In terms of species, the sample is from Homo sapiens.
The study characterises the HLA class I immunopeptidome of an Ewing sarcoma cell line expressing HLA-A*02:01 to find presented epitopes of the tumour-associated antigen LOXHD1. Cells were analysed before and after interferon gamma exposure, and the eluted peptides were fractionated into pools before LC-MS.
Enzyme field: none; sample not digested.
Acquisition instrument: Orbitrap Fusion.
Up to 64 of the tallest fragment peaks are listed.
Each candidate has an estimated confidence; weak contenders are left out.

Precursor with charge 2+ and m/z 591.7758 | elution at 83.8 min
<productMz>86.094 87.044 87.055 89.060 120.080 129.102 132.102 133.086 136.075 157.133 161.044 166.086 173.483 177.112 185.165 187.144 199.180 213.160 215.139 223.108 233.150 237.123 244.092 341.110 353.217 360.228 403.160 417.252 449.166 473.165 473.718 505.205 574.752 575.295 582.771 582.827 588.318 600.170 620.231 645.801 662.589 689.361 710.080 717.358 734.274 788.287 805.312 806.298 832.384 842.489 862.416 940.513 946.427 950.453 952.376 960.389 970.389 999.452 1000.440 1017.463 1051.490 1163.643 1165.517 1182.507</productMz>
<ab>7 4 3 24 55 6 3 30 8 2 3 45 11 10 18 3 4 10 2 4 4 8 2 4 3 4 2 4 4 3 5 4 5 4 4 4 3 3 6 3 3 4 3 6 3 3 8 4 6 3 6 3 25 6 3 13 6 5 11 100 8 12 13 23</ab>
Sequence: VLFGGNEDNAF (confidence 0.99)
Modified residues: none
Chemical formula: C53H75N13O18
Matched intensity: 56%
Bonds covered: 8 of 10
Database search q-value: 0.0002
Protein: Protocadherin Fat 4 (FAT4, Q6V0I7)
Protein positions: 2298-2308
Residues the ladder does not order: V1-L2, G5-N6
Interpreted peaks: 166.09 = y1; 237.12 = y2; 970.39 = y9; 213.16 = b2; 360.23 = b3; 417.25 = b4; 588.32 = b6; 717.36 = b7; 832.38 = b8; 946.43 = b9; 1017.46 = b10; 449.17 = y4-NH3; 805.31 = y8-H2O; 806.30 = y8-NH3; 952.38 = y9-H2O; 999.45 = b10-H2O; 1000.44 = b10-NH3; 185.17 = a2; 689.36 = a7; 582.77 = prec-H2O^2; 244.09 = internal-NE; 473.17 = internal-NEDN; 87.06 = imm(N); 120.08 = imm(F)